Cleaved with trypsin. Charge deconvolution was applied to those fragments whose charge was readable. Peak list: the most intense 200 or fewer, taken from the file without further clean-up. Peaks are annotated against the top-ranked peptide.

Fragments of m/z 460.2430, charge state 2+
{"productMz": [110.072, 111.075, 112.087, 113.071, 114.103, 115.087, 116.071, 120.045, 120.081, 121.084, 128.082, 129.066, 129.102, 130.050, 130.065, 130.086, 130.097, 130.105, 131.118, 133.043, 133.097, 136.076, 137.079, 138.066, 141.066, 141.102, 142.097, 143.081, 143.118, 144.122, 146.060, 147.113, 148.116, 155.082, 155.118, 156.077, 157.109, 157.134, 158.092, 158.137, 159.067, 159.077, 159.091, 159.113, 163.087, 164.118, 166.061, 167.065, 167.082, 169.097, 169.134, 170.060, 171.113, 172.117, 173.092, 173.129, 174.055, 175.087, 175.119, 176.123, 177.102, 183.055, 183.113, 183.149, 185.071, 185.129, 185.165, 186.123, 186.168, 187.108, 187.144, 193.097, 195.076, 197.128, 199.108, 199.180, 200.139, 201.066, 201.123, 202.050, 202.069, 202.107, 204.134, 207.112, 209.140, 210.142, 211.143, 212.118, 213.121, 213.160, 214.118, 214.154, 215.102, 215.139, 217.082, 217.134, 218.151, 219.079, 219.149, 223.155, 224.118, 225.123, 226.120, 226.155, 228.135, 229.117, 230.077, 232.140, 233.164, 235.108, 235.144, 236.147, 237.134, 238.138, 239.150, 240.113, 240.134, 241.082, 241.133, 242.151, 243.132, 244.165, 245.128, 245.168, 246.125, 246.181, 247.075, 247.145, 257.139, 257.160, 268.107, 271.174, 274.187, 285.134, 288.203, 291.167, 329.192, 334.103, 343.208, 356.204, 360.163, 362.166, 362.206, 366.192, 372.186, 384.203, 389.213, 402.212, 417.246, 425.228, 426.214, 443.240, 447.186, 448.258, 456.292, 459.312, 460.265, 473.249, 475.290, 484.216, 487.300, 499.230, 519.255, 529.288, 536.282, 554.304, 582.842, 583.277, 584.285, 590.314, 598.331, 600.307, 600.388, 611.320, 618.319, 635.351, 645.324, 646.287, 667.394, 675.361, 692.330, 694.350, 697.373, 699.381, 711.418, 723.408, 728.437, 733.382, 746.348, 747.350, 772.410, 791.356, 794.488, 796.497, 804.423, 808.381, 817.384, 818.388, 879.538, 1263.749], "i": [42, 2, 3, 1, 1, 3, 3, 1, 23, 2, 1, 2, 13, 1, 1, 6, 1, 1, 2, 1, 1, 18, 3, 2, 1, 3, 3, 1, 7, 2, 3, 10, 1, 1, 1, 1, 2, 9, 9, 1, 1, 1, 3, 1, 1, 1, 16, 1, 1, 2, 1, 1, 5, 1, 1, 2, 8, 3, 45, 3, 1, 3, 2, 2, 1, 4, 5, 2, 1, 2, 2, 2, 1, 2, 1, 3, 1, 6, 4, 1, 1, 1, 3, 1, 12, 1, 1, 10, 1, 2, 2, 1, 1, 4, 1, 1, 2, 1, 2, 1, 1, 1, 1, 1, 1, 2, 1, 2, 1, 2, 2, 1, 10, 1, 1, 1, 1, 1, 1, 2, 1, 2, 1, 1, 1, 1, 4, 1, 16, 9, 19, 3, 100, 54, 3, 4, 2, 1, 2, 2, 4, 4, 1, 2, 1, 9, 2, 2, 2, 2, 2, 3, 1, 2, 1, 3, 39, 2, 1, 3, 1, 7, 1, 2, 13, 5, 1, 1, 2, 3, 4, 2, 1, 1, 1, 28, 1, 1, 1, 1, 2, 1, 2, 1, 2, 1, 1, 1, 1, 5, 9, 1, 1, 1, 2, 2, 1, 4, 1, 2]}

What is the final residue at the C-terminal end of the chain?
That is arginine (R).

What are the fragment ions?
y1	175.119
y2	274.187
y3	389.213
y4	536.282
y5	635.351
y6	772.410
b2	285.134
b3	384.203
y1-H2O	157.109
y1-NH3	158.092
y2-NH3	257.160
y3-NH3	372.186
y4-NH3	519.255
y5-NH3	618.319
b3-H2O	366.192
a2	257.139
a3	356.204
internal-DV-CO	187.108
internal-HV-CO	209.140
internal-DV	215.102
internal-VF-CO	219.149
internal-HV	237.134
internal-VF	247.145
internal-HVFD	499.230
Imm-H	110.072
Imm-R-NH3	112.087
Imm-F	120.081
Imm-H isotope	111.075
Imm-F isotope	121.084
y1 isotope	176.123
internal-HV-CO isotope	210.142
internal-HV isotope	238.138

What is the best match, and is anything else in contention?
{"FHVFDVR": "high, 99%"}

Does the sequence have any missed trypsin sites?
Zero missed sites.

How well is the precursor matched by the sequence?
The calculated value is m/z 460.2429, and the resulting error is +0.3 ppm.

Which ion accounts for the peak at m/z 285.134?
m/z 285.134 is due to b2, that is, the first 2 residues (FH), charge 1+.

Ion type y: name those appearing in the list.
y1, y2, y3, y4, y5 and y6.